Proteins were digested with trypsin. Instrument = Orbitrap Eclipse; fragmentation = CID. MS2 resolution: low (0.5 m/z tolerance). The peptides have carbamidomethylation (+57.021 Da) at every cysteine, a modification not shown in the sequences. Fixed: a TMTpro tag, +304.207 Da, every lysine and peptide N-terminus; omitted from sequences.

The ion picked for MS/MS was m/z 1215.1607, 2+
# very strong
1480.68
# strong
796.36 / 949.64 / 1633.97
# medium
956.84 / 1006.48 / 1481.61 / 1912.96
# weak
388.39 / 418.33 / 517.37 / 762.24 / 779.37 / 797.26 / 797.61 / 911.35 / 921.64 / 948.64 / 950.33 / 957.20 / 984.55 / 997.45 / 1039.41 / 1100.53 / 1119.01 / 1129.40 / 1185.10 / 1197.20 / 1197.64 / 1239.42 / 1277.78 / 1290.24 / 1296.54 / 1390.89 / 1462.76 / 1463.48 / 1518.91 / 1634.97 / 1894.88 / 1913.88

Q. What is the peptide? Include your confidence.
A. {"LVKPSGSLQDSCSWTR": "99%"}

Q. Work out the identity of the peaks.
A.
796.36: y6
911.35: y7
1039.41: y8
1239.42: y10
1296.54: y11
1480.68: y13
1912.96: y14
956.84: y14^2
1006.48: y15^2
418.33: b1
517.37: b2
949.64: b3
1277.78: b7
1390.89: b8
1518.91: b9
1633.97: b10
984.55: b13^2
779.37: y6-NH3
1462.76: y13-H2O
1894.88: y14-H2O
921.64: a3
797.26: y6 iso1
1481.61: y13 iso1
1634.97: b10 iso1
1913.88: y14 iso1

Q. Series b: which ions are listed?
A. b1, b2, b3, b7, b8, b9, b10 and b13.

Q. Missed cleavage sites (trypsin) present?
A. No missed sites.